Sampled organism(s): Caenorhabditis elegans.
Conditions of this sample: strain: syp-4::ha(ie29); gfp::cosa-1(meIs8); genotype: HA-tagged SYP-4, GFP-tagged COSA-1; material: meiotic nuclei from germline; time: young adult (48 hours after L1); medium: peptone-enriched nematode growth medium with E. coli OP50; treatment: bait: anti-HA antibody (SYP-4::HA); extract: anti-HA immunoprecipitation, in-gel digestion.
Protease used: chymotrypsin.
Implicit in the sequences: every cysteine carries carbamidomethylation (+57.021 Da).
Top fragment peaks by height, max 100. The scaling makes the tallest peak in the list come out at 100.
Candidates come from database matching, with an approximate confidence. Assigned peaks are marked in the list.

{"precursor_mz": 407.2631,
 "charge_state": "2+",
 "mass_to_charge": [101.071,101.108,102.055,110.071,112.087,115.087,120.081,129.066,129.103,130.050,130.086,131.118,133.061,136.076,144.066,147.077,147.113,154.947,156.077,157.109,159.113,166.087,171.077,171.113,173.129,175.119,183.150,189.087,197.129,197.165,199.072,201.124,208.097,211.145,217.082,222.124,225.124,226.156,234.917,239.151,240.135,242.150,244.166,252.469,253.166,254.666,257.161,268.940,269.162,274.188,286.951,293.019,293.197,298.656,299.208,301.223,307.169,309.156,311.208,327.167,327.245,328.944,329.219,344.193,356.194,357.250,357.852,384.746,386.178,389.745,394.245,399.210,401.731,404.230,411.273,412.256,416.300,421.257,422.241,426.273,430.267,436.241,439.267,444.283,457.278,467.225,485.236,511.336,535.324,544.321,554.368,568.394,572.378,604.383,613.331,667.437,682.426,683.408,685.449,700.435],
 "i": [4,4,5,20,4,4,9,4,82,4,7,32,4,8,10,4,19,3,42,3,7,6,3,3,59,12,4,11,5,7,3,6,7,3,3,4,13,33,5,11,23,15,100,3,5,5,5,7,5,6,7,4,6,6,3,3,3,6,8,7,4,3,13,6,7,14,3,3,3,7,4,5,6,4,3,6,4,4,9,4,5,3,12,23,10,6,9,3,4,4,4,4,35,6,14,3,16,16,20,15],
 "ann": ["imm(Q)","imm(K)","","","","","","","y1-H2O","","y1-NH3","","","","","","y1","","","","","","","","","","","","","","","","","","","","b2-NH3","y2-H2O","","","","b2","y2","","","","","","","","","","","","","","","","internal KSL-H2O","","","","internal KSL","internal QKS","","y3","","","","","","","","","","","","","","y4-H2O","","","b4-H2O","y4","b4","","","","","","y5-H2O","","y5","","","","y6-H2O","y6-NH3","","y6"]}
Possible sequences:
  LQKSLPK (99%)
Modifications: none | Molecular formula: C37H68N10O10 | Mass error: -0.4 ppm | Matched intensity: 44% | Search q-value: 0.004 | Protein: Nucleolar protein 56 (nol-56, Q21276) | Protein positions: 82-88 | Protein's organism: Caenorhabditis elegans | Observed mass: 812.512 Da | Cleavage: one end was not made by the enzyme | Order not fixed by the main ion series: none